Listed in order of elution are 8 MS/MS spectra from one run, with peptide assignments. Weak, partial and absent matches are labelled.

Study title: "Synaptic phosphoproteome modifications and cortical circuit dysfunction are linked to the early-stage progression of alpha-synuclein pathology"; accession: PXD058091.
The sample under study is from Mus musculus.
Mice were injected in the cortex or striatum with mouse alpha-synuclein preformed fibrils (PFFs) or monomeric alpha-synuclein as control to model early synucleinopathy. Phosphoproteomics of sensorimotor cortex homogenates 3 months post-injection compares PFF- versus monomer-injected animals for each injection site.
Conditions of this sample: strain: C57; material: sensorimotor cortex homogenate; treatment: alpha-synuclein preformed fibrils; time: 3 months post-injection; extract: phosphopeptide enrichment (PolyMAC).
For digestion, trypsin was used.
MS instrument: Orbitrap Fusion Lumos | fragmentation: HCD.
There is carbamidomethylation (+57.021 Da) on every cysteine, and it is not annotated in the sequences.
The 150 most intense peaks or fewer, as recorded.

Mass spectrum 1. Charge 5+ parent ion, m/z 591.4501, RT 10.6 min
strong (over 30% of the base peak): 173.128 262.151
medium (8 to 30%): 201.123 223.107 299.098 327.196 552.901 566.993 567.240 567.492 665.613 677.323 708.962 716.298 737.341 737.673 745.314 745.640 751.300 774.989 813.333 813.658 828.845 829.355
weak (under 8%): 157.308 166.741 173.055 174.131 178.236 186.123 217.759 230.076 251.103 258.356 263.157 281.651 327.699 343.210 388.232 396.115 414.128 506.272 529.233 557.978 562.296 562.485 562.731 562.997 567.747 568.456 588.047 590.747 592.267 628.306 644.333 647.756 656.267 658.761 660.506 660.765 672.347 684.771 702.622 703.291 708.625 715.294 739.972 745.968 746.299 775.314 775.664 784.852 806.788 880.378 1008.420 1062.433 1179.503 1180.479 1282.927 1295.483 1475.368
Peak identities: 262.151: y2 | 562.296: y5 | 281.651: y5++ | 677.323: y6 | 1008.420: y9 | 1180.479: y11 | 647.756: y12++ | 716.298: y13++ | 828.845: y15++ | 552.901: y15+++ | 665.613: y18+++ | 1062.433: y19++ | 708.625: y19+++ | 751.300: y20+++ | 774.989: y21+++ | 813.333: y22+++ | 201.123: b2 | 173.128: a2 | 588.047: parent-NH3^5 | 173.055: internal GD | 186.123: internal GK | 174.131: a2 13C
Likeliest peptide: SLNGGSDAQESNHPQHNGDSN(deam)EDGKDSR
Reliability: 75%
Other possibilities: SLNGGSDAQESNHPQHN(deam)GDSNEDGKDSR, 20%

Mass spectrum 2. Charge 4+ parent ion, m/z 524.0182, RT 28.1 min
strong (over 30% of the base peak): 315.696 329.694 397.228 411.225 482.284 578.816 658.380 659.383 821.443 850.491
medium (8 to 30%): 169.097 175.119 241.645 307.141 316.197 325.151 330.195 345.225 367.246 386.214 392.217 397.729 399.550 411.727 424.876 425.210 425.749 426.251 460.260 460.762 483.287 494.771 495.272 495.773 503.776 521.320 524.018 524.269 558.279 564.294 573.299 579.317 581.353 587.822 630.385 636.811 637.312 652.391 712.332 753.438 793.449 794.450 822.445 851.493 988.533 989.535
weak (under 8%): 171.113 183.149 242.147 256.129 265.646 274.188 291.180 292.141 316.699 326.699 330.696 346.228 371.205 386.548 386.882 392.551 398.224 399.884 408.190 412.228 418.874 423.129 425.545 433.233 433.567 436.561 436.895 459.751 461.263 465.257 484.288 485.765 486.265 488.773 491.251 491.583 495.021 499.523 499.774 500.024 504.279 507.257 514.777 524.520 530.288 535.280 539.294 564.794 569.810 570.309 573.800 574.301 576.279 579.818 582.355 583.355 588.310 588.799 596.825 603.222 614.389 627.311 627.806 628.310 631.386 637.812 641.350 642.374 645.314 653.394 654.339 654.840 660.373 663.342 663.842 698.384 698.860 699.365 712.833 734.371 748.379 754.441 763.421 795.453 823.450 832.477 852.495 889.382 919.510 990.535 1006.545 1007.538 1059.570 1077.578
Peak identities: 175.119: y1 | 274.188: y2 | 345.225: y3 | 482.284: y4 | 241.645: y4++ | 581.353: y5 | 291.180: y5++ | 652.391: y6 | 326.699: y6++ | 753.438: y7 | 850.491: y8 | 425.749: y8++ | 636.811: y12++ | 424.876: y12+++ | 576.279: y16+++ | 367.246: b3 | 521.320: b5 | 658.380: b6 | 329.694: b6++ | 821.443: b7 | 411.225: b7++ | 459.751: b8++ | 465.257: y4-NH3 | 832.477: y8-H2O | 919.510: y9-H3PO4 | 460.260: y9-H3PO4++ | 1006.545: y10-H3PO4 | 503.776: y10-H3PO4++ | 1077.578: y11-H3PO4 | 539.294: y11-H3PO4++ | 587.822: y12-H3PO4++ | 641.350: b6-NH3 | 573.299: b11-H3PO4++ | 712.332: b13-H2O++ | 183.149: a2 | 630.385: a6 | 793.449: a7 | 499.523: parent-H3PO4++++ | 524.018: parent++++ | 169.097: internal PA | 171.113: internal AV | 256.129: internal PAS | 292.141: internal PGH | 423.129: internal PASS(ph) | 242.147: y4++ 13C | 330.195: b6++ 13C | 330.696: b6++ 13C2 | 346.228: y3 13C | 411.727: b7++ 13C | 412.228: b7++ 13C2 | 425.210: y12+++ 13C | 425.545: y12+++ 13C2 | 426.251: y8++ 13C | 460.762: y9-H3PO4++ 13C | 461.263: y9-H3PO4++ 13C2 | 483.287: y4 13C | 484.288: y4 13C2 | 499.774: parent-H3PO4++++ 13C | 500.024: parent-H3PO4++++ 13C2 | 504.279: y10-H3PO4++ 13C | 524.269: parent++++ 13C | 524.520: parent++++ 13C2 | 573.800: b11-H3PO4++ 13C | 574.301: b11-H3PO4++ 13C2 | 582.355: y5 13C | 583.355: y5 13C2 | 631.386: a6 13C | 637.312: y12++ 13C | 637.812: y12++ 13C2 | 653.394: y6 13C | 659.383: b6 13C | 712.833: b13-H2O++ 13C | 754.441: y7 13C | 794.450: a7 13C | 795.453: a7 13C2 | 822.445: b7 13C | 823.450: b7 13C2 | 851.493: y8 13C | 852.495: y8 13C2
Likeliest peptide: PIRPGHYPASS(ph)PTAVHAVR
Reliability: 98%
Other possibilities: none found
Chemical formula: C90H142N29O27P; Theoretical neutral mass: 2092.0368 Da; Intensity explained: 64%; Bonds covered: 13 of 18

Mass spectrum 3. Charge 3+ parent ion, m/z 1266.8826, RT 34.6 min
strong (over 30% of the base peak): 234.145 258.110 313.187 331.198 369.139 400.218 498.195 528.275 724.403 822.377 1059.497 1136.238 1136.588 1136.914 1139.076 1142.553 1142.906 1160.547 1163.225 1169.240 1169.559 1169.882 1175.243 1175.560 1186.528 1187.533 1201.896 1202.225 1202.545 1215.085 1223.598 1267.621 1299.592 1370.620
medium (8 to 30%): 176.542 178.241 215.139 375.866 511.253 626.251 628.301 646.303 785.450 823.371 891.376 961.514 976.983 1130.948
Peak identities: 234.145: y2 | 331.198: y3 | 498.195: y4 | 626.251: y5 | 822.377: y7 | 628.301: b5 | 1186.528: b10 | 1299.592: b11 | 1370.620: b12 | 313.187: y3-H2O | 400.218: y4-H3PO4 | 528.275: y5-H3PO4 | 724.403: y7-H3PO4 | 1059.497: y10-H3PO4 | 1160.547: y11-H3PO4 | 215.139: a2 | 258.110: internal EQ | 1187.533: b10 13C
Likeliest peptide: LEQEQEGEKDIATEKPGS(ph)PVKS(ph)TPAS(ph)PVQS(ph)PSK
Reliability: 30%
Other possibilities: LEQEQEGEKDIATEKPGSPVKS(ph)T(ph)PAS(ph)PVQS(ph)PSK, 20%; LEQEQEGEKDIATEKPGS(ph)PVKST(ph)PAS(ph)PVQS(ph)PSK, 15%; LEQEQEGEKDIAT(ph)EKPGSPVKS(ph)TPAS(ph)PVQS(ph)PSK, 5%

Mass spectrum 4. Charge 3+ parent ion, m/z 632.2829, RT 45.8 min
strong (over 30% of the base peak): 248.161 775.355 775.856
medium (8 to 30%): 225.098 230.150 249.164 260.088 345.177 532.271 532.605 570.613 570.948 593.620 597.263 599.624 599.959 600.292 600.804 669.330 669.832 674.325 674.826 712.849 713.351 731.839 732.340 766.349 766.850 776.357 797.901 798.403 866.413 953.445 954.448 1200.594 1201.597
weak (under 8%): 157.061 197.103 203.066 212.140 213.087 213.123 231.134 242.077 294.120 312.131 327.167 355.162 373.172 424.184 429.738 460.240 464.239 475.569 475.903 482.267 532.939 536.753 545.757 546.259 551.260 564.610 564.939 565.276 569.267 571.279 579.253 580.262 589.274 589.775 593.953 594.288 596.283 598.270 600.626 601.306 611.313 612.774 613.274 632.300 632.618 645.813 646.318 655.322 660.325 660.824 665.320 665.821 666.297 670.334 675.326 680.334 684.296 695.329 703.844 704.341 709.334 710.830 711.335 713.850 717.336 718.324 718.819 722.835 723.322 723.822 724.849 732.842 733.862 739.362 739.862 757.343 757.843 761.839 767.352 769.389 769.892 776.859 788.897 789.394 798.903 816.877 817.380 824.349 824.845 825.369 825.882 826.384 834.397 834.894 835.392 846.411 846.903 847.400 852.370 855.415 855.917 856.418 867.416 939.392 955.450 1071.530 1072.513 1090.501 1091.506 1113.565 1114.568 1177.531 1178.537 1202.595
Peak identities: 248.161: y2 | 460.240: y4 | 429.738: y7++ | 761.839: y12++ | 203.066: b2 | 260.088: b3 | 373.172: b4 | 824.349: b14++ | 230.150: y2-H2O | 231.134: y2-NH3 | 345.177: y3-H2O | 1113.565: y9-H2O | 1200.594: y10-H2O | 600.804: y10-H2O++ | 669.330: y11-H2O++ | 712.849: y12-H3PO4++ | 769.389: y13-H3PO4++ | 797.901: y14-H3PO4++ | 855.415: y15-H3PO4++ | 242.077: b3-H2O | 355.162: b4-H2O | 579.253: b6-H3PO4 | 852.370: b8-H3PO4 | 939.392: b9-H3PO4 | 612.774: b11-H3PO4++ | 775.355: b14-H3PO4++ | 825.882: b15-H3PO4++ | 599.624: parent-H3PO4+++ | 197.103: internal HS-CO | 213.087: internal PD | 225.098: internal HS | 249.164: y2 13C | 599.959: parent-H3PO4+++ 13C | 600.292: parent-H3PO4+++ 13C2 | 600.626: parent-H3PO4+++ 13C3 | 601.306: y10-H2O++ 13C | 613.274: b11-H3PO4++ 13C | 669.832: y11-H2O++ 13C | 670.334: y11-H2O++ 13C2 | 713.351: y12-H3PO4++ 13C | 713.850: y12-H3PO4++ 13C2 | 769.892: y13-H3PO4++ 13C | 775.856: b14-H3PO4++ 13C | 776.357: b14-H3PO4++ 13C2 | 776.859: b14-H3PO4++ 13C3 | 798.403: y14-H3PO4++ 13C | 798.903: y14-H3PO4++ 13C2 | 824.845: b14++ 13C | 826.384: b15-H3PO4++ 13C | 855.917: y15-H3PO4++ 13C | 856.418: y15-H3PO4++ 13C2 | 1114.568: y9-H2O 13C | 1201.597: y10-H2O 13C | 1202.595: y10-H2O 13C2
Likeliest peptide: SN(deam)GLS(ph)HSWSERIPDTK
Reliability: 90%
Other possibilities: none found
Chemical formula: C77H120N23O31P; Theoretical neutral mass: 1893.8258 Da; Intensity explained: 55%; Bonds covered: 6 of 15

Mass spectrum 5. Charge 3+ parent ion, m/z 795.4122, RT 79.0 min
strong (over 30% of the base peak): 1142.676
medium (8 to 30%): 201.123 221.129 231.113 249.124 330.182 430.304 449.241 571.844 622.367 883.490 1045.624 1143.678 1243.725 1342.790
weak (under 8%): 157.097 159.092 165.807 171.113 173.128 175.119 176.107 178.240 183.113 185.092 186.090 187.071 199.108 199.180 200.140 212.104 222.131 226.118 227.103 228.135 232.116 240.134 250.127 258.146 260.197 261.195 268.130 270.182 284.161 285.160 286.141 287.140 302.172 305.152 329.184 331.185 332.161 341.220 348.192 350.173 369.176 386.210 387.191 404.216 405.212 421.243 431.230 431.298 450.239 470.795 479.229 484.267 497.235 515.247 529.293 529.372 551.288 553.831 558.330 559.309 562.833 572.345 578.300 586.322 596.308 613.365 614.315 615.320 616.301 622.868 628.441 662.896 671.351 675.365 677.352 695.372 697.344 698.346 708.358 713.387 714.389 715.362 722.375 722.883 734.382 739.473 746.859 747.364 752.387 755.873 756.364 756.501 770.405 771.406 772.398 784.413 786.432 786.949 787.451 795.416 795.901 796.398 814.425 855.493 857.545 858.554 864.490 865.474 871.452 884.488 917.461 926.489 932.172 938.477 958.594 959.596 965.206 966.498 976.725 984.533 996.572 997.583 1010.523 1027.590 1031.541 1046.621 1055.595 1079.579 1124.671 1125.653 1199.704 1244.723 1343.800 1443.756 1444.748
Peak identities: 175.119: y1 | 628.441: y5 | 958.594: y8 | 1045.624: y9 | 1142.676: y10 | 571.844: y10++ | 1243.725: y11 | 622.367: y11++ | 199.108: b2 | 614.315: b6 | 470.795: y8-H2O++ | 1124.671: y10-H2O | 1125.653: y10-NH3 | 562.833: y10-H2O++ | 613.365: y11-H2O++ | 596.308: b6-H2O | 697.344: b7-CH4SO | 171.113: a2 | 572.345: y10++ 13C | 615.320: b6 13C | 622.868: y11++ 13C | 698.346: b7-CH4SO 13C | 959.596: y8 13C | 1046.621: y9 13C | 1143.678: y10 13C | 1244.723: y11 13C
Likeliest peptide: TPLSQSM(ox)S(ph)VLTPSKSDKVLLR as its M+1 isotope
Reliability: 40%
Other possibilities: none found

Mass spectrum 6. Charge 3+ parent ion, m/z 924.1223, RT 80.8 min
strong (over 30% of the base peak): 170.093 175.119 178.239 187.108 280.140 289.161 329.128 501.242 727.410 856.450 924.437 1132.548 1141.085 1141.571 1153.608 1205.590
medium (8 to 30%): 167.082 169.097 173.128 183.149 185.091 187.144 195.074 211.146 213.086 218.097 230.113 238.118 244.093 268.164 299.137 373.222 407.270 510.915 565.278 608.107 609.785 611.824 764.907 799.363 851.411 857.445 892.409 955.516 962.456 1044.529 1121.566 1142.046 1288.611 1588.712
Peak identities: 175.119: y1 | 289.161: y2 | 501.242: y4 | 1044.529: y9 | 1288.611: y11 | 1588.712: y13 | 851.411: y14++ | 1205.590: y21++ | 187.108: b2 | 169.097: b2-H2O | 268.164: internal PAV
Likeliest peptide: VSSSPAPAVSWLYHN(deam)EEVTTIPDNR
Reliability: 85%
Other possibilities: none found
Chemical formula: C122H184N32O42; Theoretical neutral mass: 2769.3246 Da; Intensity explained: 24%; Bonds covered: 9 of 24

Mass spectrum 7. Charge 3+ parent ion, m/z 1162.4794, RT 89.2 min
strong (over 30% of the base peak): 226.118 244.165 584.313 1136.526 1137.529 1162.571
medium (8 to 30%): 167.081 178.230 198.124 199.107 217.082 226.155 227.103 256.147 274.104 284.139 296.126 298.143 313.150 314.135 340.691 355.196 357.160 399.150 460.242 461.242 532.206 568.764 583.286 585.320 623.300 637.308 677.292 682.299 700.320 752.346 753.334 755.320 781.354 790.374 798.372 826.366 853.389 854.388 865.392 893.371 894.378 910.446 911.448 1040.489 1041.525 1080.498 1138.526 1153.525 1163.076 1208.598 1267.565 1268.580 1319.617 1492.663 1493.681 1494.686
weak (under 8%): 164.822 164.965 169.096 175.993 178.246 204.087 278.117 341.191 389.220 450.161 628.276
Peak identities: 244.165: y2 | 460.242: y4 | 623.300: y5 | 752.346: y6 | 853.389: y7 | 1136.526: y9 | 568.764: y9++ | 1267.565: y10 | 1492.663: y12 | 217.082: b2 | 274.104: b3 | 826.366: b7 | 226.155: y2-H2O | 355.196: y3-H2O | 781.354: y13-H3PO4++ | 532.206: b5-H2O | 296.126: internal SPE-H2O | 314.135: internal SPE | 357.160: internal PQM | 677.292: internal PWTEY | 854.388: y7 13C | 1137.529: y9 13C | 1138.526: y9 13C2
Likeliest peptide: SEGFELYNNSAQNGSPES(ph)PQMPWTEYSEPK as its M+2 isotope
Reliability: 35%
Other possibilities: SEGFELYNNS(ph)AQN(deam)GSPESPQMPWTEYSEPK as its M+1 isotope, 30%; SEGFELYNN(deam)S(ph)AQNGSPESPQMPWTEYSEPK as its M+1 isotope, 5%; SEGFELYNNSAQNGS(ph)PESPQMPWTEYSEPK as its M+2 isotope, 5%

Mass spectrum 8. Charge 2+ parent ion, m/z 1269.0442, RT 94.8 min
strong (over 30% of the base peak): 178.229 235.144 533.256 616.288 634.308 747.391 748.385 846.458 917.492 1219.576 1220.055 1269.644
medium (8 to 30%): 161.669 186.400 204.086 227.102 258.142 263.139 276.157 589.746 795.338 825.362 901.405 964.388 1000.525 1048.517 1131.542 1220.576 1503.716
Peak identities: 276.157: y2 | 533.256: y5 | 634.308: y6 | 747.391: y7 | 846.458: y8 | 917.492: y9 | 1048.517: y10 | 263.139: b2 | 258.142: y2-H2O | 616.288: y6-H2O | 235.144: a2 | 227.102: internal PE
Likeliest peptide: YVEDTDGSS(ph)PEDLMAVLTGAEEK as its M+1 isotope
Reliability: 70%
Other possibilities: YVEDTDGS(ph)SPEDLMAVLTGAEEK as its M+1 isotope, 15%; YVEDT(ph)DGSSPEDLMAVLTGAEEK as its M+1 isotope, 5%